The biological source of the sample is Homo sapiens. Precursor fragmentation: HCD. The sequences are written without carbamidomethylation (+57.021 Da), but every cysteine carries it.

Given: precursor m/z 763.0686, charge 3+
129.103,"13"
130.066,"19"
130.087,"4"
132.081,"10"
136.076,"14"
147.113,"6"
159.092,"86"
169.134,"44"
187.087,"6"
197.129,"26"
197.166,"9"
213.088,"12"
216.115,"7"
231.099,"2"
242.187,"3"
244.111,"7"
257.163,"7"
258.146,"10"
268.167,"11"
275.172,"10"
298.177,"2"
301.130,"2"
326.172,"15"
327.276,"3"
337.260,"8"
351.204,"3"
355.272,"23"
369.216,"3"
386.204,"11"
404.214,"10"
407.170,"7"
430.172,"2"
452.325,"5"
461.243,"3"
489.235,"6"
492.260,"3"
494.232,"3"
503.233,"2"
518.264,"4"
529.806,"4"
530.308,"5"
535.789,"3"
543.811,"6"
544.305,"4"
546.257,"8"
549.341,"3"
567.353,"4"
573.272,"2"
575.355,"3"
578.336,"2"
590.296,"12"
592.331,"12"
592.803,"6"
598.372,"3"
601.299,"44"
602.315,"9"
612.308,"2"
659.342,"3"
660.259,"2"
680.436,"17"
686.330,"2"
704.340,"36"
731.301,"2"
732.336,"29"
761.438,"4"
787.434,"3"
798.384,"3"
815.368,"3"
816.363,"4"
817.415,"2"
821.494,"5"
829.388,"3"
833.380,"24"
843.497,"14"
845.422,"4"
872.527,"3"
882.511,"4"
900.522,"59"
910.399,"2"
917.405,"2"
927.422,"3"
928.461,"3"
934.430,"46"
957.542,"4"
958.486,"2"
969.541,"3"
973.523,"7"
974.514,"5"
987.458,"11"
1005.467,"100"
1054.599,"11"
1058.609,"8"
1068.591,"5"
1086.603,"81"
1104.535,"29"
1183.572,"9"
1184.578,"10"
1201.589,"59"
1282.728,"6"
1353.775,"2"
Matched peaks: 147.113 -> y1; 275.172 -> y2; 404.214 -> y3; 590.296 -> y4; 704.340 -> y5; 833.380 -> y6; 934.430 -> y7; 1005.467 -> y8; 503.233 -> y8++; 1104.535 -> y9; 1201.589 -> y10; 601.299 -> y10++; 242.187 -> b2; 355.272 -> b3; 452.325 -> b4; 567.353 -> b5; 680.436 -> b6; 843.497 -> b7; 900.522 -> b8; 1086.603 -> b9; 592.331 -> b10++; 1282.728 -> b11; 129.103 -> y1-H2O; 130.087 -> y1-NH3; 257.163 -> y2-H2O; 258.146 -> y2-NH3; 386.204 -> y3-H2O; 573.272 -> y4-NH3; 686.330 -> y5-H2O; 815.368 -> y6-H2O; 917.405 -> y7-NH3; 987.458 -> y8-H2O; 494.232 -> y8-H2O++; 1183.572 -> y10-H2O; 337.260 -> b3-H2O; 169.134 -> b3-H2O++; 549.341 -> b5-H2O; 882.511 -> b8-H2O; 1068.591 -> b9-H2O; 327.276 -> a3; 872.527 -> a8; 1058.609 -> a9; 197.129 -> int(PV); 213.088 -> int(PD); 231.099 -> int(TE); 268.167 -> int(PVA); 301.130 -> int(NW); 326.172 -> int(LPD); 369.216 -> int(PVAT); 407.170 -> int(YGW); 430.172 -> int(ENW); 489.235 -> int(PDIY); 546.257 -> int(PDIYG); 732.336 -> int(PDIYGW); 136.076 -> imm. Y; 159.092 -> imm. W; 1184.578 -> y10-H2O isotope
Possible peptides:
  KLLPDIYGWPVATENWEQK 99%
Chemical formula: C108H159N25O30
Intensity explained: 84%
Organism: Homo sapiens
Precursor neutral mass: 2286.184 Da
Order not fixed by the main ion series: K1-L2